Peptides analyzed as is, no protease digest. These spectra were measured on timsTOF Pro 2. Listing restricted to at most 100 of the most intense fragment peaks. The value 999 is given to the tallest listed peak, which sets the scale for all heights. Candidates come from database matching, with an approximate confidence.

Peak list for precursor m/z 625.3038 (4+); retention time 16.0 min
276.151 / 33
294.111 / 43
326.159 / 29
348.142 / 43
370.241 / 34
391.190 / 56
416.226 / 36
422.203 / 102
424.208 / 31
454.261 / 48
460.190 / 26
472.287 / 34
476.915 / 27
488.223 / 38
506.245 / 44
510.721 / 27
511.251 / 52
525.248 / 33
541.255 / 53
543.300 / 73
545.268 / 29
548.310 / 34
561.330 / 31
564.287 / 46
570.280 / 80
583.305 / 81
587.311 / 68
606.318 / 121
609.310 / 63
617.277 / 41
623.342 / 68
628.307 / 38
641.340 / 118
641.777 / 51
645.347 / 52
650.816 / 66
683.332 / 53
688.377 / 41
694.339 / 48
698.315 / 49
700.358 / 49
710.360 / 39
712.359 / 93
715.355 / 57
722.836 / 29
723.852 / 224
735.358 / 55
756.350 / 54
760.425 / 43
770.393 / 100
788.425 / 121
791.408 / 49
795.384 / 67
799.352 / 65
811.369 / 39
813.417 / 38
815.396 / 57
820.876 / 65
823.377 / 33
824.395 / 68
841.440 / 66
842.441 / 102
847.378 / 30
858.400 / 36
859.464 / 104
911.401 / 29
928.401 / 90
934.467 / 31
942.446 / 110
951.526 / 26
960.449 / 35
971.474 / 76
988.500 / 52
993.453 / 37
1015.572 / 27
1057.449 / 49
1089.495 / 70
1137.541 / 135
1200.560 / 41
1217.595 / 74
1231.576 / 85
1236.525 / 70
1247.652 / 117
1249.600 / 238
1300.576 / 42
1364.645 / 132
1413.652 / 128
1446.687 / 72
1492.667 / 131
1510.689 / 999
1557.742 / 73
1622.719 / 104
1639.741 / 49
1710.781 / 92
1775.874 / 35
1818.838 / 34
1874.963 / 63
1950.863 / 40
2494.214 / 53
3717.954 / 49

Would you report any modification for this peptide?
Yes, this peptide has oxidation on M20.

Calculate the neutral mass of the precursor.
Multiplying (m/z − 1.00728) by 4 gives a neutral mass of 2497.186 Da.

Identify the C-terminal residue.
Glutamine [Q].

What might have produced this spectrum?
QKLPSSFAEPLDKEETEFKM[+15.9949]Q [near certain, 99%]

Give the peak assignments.
294.111 = y2 | 370.241 = b3 | 422.203 = y3 | 454.261 = PLDK internal | 583.305 = PLDKE internal | 609.310 = precursor-CH4SO^4 | 623.342 = b6-H2O | 641.777 = y10-H2O^2 | 698.315 = y5 | 735.358 = y6-CH4SO | 760.425 = a7 | 788.425 = b7 | 799.352 = y6 | 811.369 = y13-H2O^2 | 841.440 = b8-H2O | 842.441 = b8-NH3 | 847.378 = y14-NH3^2 | 859.464 = b8 | 928.401 = y7 | 971.474 = b9-NH3 | 988.500 = b9 | 993.453 = y8-CH4SO | 1057.449 = y8 | 1249.600 = precursor^2 | 1300.576 = y10 | 1413.652 = y11 | 1446.687 = y12-CH4SO | 1492.667 = y12-H2O | 1510.689 = y12 | 1622.719 = y13-NH3 | 1639.741 = y13 | 1710.781 = y14

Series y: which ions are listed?
y2, y3, y5, y6, y7, y8, y10, y11, y12, y13 and y14.

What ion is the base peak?
What appears at m/z 1510.689 is y12, namely the last 12 residues (PLDKEETEFKMQ), charge 1+.

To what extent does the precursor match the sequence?
The error is -7.4 ppm relative to the theoretical m/z of 625.3084.

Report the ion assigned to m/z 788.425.
m/z 788.425 is due to b7, that is, the first 7 residues (QKLPSSF), charge 1+.